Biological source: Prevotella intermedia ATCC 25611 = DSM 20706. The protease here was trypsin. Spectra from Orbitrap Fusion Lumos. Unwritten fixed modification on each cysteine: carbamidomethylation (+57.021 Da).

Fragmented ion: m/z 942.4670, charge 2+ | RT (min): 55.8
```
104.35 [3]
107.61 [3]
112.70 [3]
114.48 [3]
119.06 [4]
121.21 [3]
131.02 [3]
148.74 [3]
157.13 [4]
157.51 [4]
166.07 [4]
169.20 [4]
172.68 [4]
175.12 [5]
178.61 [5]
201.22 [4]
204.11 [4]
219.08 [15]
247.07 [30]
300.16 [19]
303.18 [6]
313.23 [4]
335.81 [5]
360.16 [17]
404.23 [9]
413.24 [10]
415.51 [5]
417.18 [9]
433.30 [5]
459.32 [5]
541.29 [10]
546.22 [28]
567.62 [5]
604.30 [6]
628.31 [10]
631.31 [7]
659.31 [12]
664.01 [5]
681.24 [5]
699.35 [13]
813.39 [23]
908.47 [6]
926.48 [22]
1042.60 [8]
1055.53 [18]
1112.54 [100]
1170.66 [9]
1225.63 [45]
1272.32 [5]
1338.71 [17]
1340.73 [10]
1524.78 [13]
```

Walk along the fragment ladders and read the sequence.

The neutral mass of the precursor (m/z 942.4670, 2+) is 1882.919 Da.

y ladder (C-terminus first), start = water + proton (19.018):
y1 175.12: +156.10 = R
y ion 303.18: +128.06 = a mass that would fit Q, or A + G
y ion 404.23: +101.05 = T
y ion 541.29: +137.06 = H
y ion 628.31: +87.02 = S
y ion 699.35: +71.04 = A
y ion 813.39: +114.04 = N
y ion 926.48: +113.09 = L/I
y ion 1055.53: +129.05 = E
y ion 1112.54: +57.01 = G
y ion 1225.63: +113.09 = L/I
y ion 1338.71: +113.08 = L/I
y ion 1524.78: +186.07 = a mass that would fit W, or A + D, or E + G
Delta (MH+ - last y): 359.15 = residues left unassigned

Take a proton (1.007) as the start and read the b series from the N-terminus:
b2 247.07: +246.06 = a mass that would fit D + M
b3 360.16: +113.09 = L/I
b4 417.18: +57.02 = G
b5 546.22: +129.04 = E
b6 659.31: +113.09 = L/I

Sequence with mass gaps: [246.06]LGELLGELNASHT[128.06]R. Any L could be I.

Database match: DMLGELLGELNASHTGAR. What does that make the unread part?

The gap of 246.06 is DM, calculated 246.067.
The gap of 128.06 is GA, calculated 128.059.
Total: 1882.921 Da calculated, 1882.919 Da from the precursor.

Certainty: 0.99
Labelled peaks: 1112.54 = y(11) | 1225.63 = y(12) | 247.07 = b(2) | 546.22 = b(5) | 813.39 = y(8) | 926.48 = y(9) | 300.16 = int LGE | 1055.53 = y(10) | 1338.71 = y(13) | 360.16 = b(3) | 219.08 = a(2) | 699.35 = y(7) | 1524.78 = y(15) | 659.31 = b(6) | 541.29 = y(5) | 413.24 = int LGEL | 628.31 = y(6) | 404.23 = y(4) | 417.18 = b(4) | 631.31 = a(6) | 303.18 = y(3) | 908.47 = y(9)-H2O | 175.12 = y(1)